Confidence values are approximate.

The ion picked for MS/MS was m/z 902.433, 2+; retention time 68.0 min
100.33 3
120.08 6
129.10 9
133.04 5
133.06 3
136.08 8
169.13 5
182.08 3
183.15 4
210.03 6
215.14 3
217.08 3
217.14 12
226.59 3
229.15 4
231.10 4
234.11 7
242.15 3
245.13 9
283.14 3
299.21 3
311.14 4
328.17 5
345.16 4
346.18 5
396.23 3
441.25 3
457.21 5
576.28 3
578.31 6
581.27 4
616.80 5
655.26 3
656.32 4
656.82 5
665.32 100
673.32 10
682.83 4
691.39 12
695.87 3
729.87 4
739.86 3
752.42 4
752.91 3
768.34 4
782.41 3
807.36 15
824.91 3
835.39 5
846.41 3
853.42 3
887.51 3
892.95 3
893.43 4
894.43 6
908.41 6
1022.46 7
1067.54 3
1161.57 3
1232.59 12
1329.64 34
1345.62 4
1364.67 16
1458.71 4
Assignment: LMTEPPLNTPENREY (prob. 99%)
Mods: none; Explained intensity: 56%; Cleavages seen: 9 of 14; Source protein: Actin-related protein 3B (ACTR3B, Q9P1U1); Protein positions: 111-125; Observed mass: 1802.851 Da
Interpreted peaks:
mz,ion
136.08,Imm-Y
182.08,y1
217.14,a2
231.10,int(TE)
245.13,b2
328.17,b3-H2O
346.18,b3
457.21,b4-H2O
581.27,y4
616.80,y10++
656.32,y11-H2O++
656.82,y11-NH3++
665.32,y11++
782.41,b7
807.36,y6
893.43,precursor-H2O++
908.41,y7
1022.46,y8
1232.59,y10
1329.64,y11

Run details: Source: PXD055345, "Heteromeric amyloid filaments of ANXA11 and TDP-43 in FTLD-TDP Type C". The sample derives from Homo sapiens. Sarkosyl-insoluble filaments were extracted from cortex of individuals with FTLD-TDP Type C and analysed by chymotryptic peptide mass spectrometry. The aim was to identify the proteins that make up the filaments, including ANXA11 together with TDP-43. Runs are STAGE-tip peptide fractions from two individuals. Protease used: chymotrypsin. The instrument was Q Exactive Plus, and the fragmentation method was HCD.